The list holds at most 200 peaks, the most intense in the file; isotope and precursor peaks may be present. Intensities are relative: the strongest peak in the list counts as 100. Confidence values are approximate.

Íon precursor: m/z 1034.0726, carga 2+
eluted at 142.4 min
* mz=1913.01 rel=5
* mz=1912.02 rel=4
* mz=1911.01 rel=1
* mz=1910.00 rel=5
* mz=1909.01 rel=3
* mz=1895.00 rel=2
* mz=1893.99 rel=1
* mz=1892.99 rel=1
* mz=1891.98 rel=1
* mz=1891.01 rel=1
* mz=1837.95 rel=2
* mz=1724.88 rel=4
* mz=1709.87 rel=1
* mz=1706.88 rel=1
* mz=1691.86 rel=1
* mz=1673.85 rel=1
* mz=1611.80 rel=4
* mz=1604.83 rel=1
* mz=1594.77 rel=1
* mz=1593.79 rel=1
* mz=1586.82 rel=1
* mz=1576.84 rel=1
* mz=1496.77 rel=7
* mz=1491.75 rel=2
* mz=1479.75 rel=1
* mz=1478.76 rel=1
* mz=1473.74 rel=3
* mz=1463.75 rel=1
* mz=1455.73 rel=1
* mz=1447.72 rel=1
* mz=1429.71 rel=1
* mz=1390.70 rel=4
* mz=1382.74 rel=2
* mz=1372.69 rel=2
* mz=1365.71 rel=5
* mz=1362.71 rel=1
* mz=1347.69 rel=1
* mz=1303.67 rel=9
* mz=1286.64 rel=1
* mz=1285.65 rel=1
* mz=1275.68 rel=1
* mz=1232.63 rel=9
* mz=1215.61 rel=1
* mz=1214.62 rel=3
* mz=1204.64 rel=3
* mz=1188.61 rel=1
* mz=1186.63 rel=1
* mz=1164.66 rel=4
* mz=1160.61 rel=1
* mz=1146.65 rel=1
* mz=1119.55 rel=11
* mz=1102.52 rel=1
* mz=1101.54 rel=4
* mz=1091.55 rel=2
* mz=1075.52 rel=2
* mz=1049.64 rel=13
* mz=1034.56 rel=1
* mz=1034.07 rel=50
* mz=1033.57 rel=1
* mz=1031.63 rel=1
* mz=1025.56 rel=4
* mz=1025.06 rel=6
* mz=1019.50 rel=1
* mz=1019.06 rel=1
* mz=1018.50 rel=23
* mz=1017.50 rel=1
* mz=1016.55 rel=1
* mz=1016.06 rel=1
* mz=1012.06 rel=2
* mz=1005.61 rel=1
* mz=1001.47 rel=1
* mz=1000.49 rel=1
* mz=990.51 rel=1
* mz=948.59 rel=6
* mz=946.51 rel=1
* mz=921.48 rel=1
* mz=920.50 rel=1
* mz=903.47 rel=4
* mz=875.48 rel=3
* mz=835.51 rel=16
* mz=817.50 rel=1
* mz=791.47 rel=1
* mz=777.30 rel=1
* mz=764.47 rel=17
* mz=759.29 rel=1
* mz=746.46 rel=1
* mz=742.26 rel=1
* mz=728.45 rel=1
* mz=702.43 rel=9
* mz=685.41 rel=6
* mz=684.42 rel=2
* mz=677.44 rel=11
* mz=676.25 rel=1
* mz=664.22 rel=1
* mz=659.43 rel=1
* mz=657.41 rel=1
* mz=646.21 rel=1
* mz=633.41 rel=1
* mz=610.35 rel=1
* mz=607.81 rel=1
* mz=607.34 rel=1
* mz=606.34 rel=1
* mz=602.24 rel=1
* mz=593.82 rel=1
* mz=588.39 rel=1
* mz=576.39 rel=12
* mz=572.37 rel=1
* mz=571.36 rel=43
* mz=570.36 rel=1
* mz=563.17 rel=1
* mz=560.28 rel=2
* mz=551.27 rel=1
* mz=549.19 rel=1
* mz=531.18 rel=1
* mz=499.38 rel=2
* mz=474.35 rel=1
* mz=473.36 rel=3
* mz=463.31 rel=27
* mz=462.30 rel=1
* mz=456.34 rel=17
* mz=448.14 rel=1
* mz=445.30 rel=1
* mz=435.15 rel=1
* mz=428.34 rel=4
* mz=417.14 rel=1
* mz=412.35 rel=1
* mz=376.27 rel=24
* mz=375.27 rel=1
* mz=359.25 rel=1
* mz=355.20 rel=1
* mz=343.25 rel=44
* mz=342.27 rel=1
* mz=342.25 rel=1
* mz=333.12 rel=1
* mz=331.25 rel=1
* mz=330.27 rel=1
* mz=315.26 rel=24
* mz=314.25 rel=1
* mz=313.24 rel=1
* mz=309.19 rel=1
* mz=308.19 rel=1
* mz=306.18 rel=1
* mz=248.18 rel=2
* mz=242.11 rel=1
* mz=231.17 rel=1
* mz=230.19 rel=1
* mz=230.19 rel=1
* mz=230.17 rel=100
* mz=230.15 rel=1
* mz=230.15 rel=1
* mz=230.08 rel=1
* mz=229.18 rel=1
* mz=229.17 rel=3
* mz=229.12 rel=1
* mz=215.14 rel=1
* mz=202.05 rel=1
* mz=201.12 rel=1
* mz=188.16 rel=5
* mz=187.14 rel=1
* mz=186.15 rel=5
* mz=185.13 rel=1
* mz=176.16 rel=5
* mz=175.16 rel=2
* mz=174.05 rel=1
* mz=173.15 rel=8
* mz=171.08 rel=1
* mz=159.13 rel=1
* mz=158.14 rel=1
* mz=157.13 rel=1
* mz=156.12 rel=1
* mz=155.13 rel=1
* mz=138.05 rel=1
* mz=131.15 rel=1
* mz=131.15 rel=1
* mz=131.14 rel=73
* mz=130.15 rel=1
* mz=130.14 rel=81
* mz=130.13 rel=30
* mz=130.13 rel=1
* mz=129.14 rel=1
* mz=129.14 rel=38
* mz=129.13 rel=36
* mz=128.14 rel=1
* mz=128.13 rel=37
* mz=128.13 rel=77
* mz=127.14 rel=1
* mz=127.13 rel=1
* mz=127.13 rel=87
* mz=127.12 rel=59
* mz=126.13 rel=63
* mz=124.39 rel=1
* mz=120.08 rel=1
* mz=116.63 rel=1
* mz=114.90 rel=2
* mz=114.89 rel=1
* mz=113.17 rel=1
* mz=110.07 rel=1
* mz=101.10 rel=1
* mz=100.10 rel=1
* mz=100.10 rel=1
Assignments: 230.17 (cleaved tag), 127.13 (tag reporter), 130.14 (tag reporter), 128.13 (tag reporter), 131.14 (tag reporter), 126.13 (tag reporter), 127.12 (tag reporter), 1034.07 (p²⁺), 343.25 (b1), 571.36 (b3), 129.14 (tag reporter), 128.13 (tag reporter), 129.13 (tag reporter), 130.13 (tag reporter), 463.31 (y2), 376.27 (y1), 315.26 (a1), 1018.50 (b6), 764.47 (y5), 456.34 (b2), 835.51 (y6), 1049.64 (y8), 576.39 (y3), 1119.55 (b7), 677.44 (y4), 1232.63 (b8), 1303.67 (b9), 1496.77 (y11), 685.41 (b4), 948.59 (y7), 1025.06 (p-H2O²⁺), 1365.71 (y10-NH3), 428.34 (a2), 903.47 (b5), 1611.80 (y12), 1101.54 (b7-H2O), 1390.70 (b10), 1164.66 (y9), 1724.88 (y13), 1204.64 (a8), 875.48 (a5), 1473.74 (b11-H2O), 1214.62 (b8-H2O), 1091.55 (a7), 1372.69 (b10-H2O), 1491.75 (b11), 1382.74 (y10), 746.46 (y5-H2O), 1604.83 (b12), 445.30 (y2-H2O), 448.14 (int DNW[Dioxidation]), 1586.82 (b12-H2O), 817.50 (y6-H2O), 1691.86 (b13), 1031.63 (y8-H2O), 1001.47 (b6-NH3), 659.43 (y4-H2O), 657.41 (a4), 127.13 (tag reporter), 549.19 (int NW[Dioxidation]DT), 1034.56 (p²⁺+i), 333.12 (int NW[Dioxidation]), 215.14 (int TL), 187.14 (int TL-CO), 563.17 (int DNW[Dioxidation]D), 130.13 (tag reporter), 1275.68 (a9), 128.14 (tag reporter), 1000.49 (b6-H2O), 1285.65 (b9-H2O), 1479.75 (y11-NH3), 1019.50 (b6+i), 129.14 (tag reporter), 359.25 (y1-NH3), 435.15 (int W[Dioxidation]DT), 1362.71 (a10), 572.37 (b3+i), 1478.76 (y11-H2O), 230.08 (int DN), 1215.61 (b8-NH3), 131.15 (tag reporter), 1576.84 (a12), 1286.64 (b9-NH3), 1146.65 (y9-H2O), 157.13 (int LA-CO), 1673.85 (b13-H2O), 1463.75 (a11), 1594.77 (y12-NH3), 231.17 (cleaved tag+i), 229.12 (int LD), 990.51 (a6), 1593.79 (y12-H2O), 417.14 (int W[Dioxidation]DT-H2O), 1706.88 (y13-H2O), 131.15 (tag reporter), 185.13 (int LA), 1102.52 (b7-NH3), 201.12 (int LS)
Assignment: [TMT6plex]-LLDNW[Dioxidation]DTLASTLSK[TMT6plex] 0.90
Chemical formula: C86[13C]8H153N19[15N]2O30
Calculated mass: 2066.1301 Da
Share of listed intensity explained: 89%
Cleavages seen: 13 of 13
Precursor neutral mass: 2066.131 Da
Order not fixed by the main ion series: none

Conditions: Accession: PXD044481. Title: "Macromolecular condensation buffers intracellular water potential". Sample from Mus musculus. The peptides result from digestion with trypsin. Note that the data were acquired on Q Exactive with HCD fragmentation.